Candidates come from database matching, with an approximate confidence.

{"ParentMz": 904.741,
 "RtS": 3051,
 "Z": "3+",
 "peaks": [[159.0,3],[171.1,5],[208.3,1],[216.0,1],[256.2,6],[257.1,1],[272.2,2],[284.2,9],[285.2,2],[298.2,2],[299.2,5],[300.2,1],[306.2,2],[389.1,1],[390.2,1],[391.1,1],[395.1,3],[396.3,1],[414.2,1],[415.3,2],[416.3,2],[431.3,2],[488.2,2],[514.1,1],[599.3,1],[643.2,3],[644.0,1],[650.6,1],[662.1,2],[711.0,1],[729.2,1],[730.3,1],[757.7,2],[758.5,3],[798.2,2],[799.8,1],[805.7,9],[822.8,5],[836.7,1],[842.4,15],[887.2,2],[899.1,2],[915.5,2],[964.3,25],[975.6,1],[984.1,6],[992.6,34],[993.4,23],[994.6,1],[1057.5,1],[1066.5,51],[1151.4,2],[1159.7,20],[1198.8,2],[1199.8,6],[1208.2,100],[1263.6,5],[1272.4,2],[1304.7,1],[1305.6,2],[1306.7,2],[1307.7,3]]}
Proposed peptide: GIQPWFGPGEETNMGSWC[Carbamidomethyl]YSRPR - near certain
Chemical formula: C120H170N34O35S2
Share of listed intensity explained: 28%
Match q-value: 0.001
Precursor neutral mass: 2711.201 Da
Stretches of unproven order: G1-I2, P4-F6, G9-E10, T12-R21, P22-R23
What each peak is: 159.0 = W immonium; 171.1 = b2; 272.2 = y2; 299.2 = b3; 643.2 = y16+++; 662.1 = y17+++; 757.7 = y12++; 805.7 = y20+++; 822.8 = y13++; 842.4 = y21-H2O+++ or y21-NH3+++; 915.5 = y15++; 964.3 = y16++; 992.6 = y17++; 1151.4 = y9-NH3

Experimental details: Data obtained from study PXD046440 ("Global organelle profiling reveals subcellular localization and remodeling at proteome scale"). Species in the dataset: Homo sapiens and Human coronavirus OC43. The study maps the subcellular location of human proteins by immuno-capture of organelles and subcellular structures from HEK293 cells carrying CRISPR-introduced endogenous tags, followed by mass spectrometry. It also profiles how protein localization changes after infection with coronavirus OC43. A centrifugation-based nuclear/organelle/cytosol fractionation complements the immunoprecipitations. Peptides were generated by digestion with trypsin. Fragmentation: HCD; instrument: Orbitrap Fusion Lumos. Fragment m/z values are accurate only to about 0.5.